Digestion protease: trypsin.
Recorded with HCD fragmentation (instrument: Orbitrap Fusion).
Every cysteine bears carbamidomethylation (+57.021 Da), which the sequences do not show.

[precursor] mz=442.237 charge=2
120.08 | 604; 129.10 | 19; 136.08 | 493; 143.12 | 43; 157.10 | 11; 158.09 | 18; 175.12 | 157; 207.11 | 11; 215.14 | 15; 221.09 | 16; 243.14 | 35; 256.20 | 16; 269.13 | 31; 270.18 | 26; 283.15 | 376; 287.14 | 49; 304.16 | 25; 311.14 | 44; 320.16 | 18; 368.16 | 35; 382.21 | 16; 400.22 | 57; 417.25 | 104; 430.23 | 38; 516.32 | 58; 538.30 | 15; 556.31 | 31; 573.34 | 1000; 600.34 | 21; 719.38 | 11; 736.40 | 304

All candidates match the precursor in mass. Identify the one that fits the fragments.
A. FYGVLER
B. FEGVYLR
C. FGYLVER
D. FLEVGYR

A, that is, FYGVLER. The number of matched b and y ions is 8 for A, 2 for B, 5 for C and 2 for D.

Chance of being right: 99%
Ions assigned:
imm. F 120.08
internal GV-CO 129.10
imm. Y 136.08
internal GV 157.10
y_1-NH3 158.09
y_1 175.12
internal LE-CO 215.14
internal YG 221.09
internal LE 243.14
internal GVL 270.18
a_2 283.15
y_2-NH3 287.14
y_2 304.16
b_2 311.14
internal YGV 320.16
b_3 368.16
y_3-NH3 400.22
y_3 417.25
y_4 516.32
y_5-NH3 556.31
y_5 573.34
y_6-NH3 719.38
y_6 736.40